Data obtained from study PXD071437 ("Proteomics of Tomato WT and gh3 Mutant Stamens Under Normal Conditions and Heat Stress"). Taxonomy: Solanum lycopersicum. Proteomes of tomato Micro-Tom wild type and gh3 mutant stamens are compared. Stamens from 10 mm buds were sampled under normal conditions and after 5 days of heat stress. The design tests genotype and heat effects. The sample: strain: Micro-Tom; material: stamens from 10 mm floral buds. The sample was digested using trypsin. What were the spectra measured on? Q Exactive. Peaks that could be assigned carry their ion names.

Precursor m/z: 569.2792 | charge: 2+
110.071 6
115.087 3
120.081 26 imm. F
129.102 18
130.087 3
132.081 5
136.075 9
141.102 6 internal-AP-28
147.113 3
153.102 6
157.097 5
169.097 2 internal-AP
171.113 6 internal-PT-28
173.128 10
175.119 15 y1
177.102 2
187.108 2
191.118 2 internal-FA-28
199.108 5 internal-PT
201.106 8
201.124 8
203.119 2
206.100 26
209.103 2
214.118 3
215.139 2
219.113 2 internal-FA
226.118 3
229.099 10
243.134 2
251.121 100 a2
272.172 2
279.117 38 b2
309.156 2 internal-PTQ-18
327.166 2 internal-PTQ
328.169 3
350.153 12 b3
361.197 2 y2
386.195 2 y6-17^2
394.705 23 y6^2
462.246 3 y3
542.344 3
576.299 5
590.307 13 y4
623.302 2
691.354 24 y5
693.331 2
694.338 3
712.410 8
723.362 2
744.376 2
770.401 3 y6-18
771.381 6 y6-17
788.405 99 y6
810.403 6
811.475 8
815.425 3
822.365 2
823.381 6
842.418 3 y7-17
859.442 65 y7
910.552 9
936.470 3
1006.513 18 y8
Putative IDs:
* MFAPTQTWR (prob. 0.99)
Mods: none; Precursor mass error: +0.1 ppm; Cleavages seen: 8 of 8; From protein: Large ribosomal subunit protein uL4 C-terminal domain-containing protein (LOC101259570, A0A3Q7HW81); Position in protein: 105-113; Measured neutral mass: 1136.544 Da